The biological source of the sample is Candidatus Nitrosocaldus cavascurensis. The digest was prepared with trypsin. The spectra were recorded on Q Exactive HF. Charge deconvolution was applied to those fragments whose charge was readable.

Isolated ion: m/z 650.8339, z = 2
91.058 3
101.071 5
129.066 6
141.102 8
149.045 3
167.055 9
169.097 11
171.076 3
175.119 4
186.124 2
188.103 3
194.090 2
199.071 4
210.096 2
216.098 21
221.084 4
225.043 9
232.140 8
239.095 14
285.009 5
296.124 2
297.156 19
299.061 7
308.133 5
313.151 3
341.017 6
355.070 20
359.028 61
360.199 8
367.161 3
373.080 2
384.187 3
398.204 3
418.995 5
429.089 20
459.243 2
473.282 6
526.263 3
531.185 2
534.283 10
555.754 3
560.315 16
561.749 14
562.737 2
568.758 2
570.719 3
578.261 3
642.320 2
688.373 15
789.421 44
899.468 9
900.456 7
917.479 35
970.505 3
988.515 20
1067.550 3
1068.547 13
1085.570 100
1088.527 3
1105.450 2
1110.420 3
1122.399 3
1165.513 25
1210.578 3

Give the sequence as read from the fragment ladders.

Precursor (2+) at m/z 650.8339: neutral mass 1299.653 Da.

y series | from C-terminus | start H2O + H+ (19.018):
y1 175.119: +156.101 = R
y2 232.140: +57.021 = G
y3 360.199: +128.059 = Q
y4 473.282: +113.083 = L/I
y5 560.315: +87.033 = S
y6 688.373: +128.058 = Q
y7 789.421: +101.048 = T
y8 917.479: +128.058 = Q
y9 988.515: +71.036 = A
y10 1085.570: +97.055 = P
MH+ - last y ion: 215.09 = a gap consistent with N + T, or Q + S

b ladder from the N-terminus, baseline proton = 1.007:
b2 216.098: +215.091 = a gap consistent with N + T, or Q + S
b3 313.151: +97.053 = P
b4 384.187: +71.036 = A

Partial sequence: (215.091 Da)PAQTQSLQGR. Mass does not tell L from I, so L stands for either.

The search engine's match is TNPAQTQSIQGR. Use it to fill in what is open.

TN accounts for the 215.091 gap (calc. 215.091).
Calculated mass 1299.653 Da; observed 1299.653 Da.

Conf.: almost certain
Assigned peaks: y(1) 175.119; y(2) 232.140; y(3) 360.199; y(4) 473.282; y(5) 560.315; y(6) 688.373; y(7) 789.421; y(8) 917.479; y(8)++ 459.243; y(9) 988.515; y(10) 1085.570; b(2) 216.098; b(3) 313.151; b(4) 384.187; y(8)-H2O 899.468; y(8)-NH3 900.456; y(9)-H2O 970.505; y(10)-H2O 1067.550; y(10)-NH3 1068.547; y(10)-H2O++ 534.283; b(2)-NH3 199.071; b(3)-NH3 296.124; b(4)-NH3 367.161; a(2) 188.103; parent-NH3++ 642.320; internal-PA-CO 141.102; internal-PA 169.097; internal-PAQ 297.156; internal-PAQT 398.204; internal-PAQTQ 526.263; imm. Q 101.071